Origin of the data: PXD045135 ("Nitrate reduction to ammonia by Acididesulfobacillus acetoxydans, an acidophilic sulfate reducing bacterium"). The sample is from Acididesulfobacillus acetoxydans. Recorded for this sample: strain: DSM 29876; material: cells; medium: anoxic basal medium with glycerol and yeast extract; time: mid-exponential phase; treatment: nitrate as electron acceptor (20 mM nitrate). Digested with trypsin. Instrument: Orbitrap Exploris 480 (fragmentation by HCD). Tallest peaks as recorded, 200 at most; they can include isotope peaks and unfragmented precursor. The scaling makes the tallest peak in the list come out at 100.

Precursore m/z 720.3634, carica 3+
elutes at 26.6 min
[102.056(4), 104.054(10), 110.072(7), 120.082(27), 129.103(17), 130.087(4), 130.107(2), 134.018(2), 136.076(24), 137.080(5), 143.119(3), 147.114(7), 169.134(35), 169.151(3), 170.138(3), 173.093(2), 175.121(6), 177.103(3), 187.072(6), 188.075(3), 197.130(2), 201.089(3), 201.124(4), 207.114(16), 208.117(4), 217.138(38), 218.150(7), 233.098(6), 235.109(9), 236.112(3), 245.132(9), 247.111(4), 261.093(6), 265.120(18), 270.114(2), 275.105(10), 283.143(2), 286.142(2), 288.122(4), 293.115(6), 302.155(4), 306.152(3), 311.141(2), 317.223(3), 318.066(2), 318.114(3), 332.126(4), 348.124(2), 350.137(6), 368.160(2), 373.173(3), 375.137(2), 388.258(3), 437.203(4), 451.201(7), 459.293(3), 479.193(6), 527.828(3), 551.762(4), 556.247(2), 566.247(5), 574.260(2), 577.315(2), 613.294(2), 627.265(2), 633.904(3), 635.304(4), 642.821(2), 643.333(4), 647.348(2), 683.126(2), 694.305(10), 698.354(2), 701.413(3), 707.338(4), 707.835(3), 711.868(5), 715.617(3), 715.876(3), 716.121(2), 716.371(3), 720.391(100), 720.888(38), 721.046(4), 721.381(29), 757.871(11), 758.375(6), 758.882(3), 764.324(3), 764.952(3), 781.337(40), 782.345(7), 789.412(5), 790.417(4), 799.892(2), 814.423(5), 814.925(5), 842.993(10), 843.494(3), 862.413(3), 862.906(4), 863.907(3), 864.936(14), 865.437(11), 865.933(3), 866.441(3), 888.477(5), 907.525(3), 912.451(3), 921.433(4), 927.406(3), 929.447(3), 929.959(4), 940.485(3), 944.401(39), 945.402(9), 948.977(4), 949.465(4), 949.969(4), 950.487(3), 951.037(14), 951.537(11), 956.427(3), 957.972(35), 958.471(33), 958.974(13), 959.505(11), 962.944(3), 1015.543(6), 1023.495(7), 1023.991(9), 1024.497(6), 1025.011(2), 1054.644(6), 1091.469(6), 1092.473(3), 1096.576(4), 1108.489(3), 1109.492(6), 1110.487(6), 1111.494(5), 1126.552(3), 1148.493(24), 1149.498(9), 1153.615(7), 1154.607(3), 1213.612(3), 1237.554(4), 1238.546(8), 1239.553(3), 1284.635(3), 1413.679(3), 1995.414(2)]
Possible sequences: {"LMGETLTEMGHAVNSEAAVAK": 0.90}
PTMs: none
Theoretical neutral mass: 2158.0398 Da
Precursor error: +13.2 ppm
Backbone bonds with an ion: 18 of 20
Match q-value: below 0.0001
Protein match: 2-aminoethylphosphonate-pyruvate transaminase (DEACI_1643, A0A8S0X4Q4)
Position in protein: 359-379
Neutral mass: 2158.068 Da
Order taken from the database: N14-E16
Matched peaks: 147.114 is y1; 218.150 is y2; 317.223 is y3; 388.258 is y4; 459.293 is y5; 789.412 is y8; 888.477 is y9; 959.505 is y10; 1096.576 is y11; 1153.615 is y12; 1284.635 is y13; 642.821 is y13++; 1413.679 is y14; 707.338 is y14++; 757.871 is y15++; 814.423 is y16++; 864.936 is y17++; 929.447 is y18++; 957.972 is y19++; 1023.495 is y20++; 245.132 is b2; 302.155 is b3; 129.103 is y1-H2O; 130.087 is y1-NH3; 201.124 is y2-NH3; 948.977 is y19-H2O++; 949.465 is y19-NH3++; 962.944 is b19-NH3++; 217.138 is a2; 288.122 is int. GET; 318.114 is int. MGE; 102.056 is immonium E; 104.054 is immonium M; 110.072 is immonium H; 130.107 is y1-H2O isotope; 707.835 is y14++ isotope; 758.375 is y15++ isotope; 758.882 is y15++ 2nd isotope; 790.417 is y8 isotope; 814.925 is y16++ isotope; 865.437 is y17++ isotope; 865.933 is y17++ 2nd isotope; 866.441 is y17++ 3rd isotope; 949.969 is y19-NH3++ isotope; 958.471 is y19++ isotope; 958.974 is y19++ 2nd isotope; 1023.991 is y20++ isotope; 1024.497 is y20++ 2nd isotope
Probably mixed in: EYGFYSQEMMR [z=2] - 175.121 is y1; 293.115 is b2; 350.137 is b3; 437.203 is y3; 566.247 is y4; 694.305 is y5; 781.337 is y6; 944.401 is y7; 1091.469 is y8; 1148.493 is y9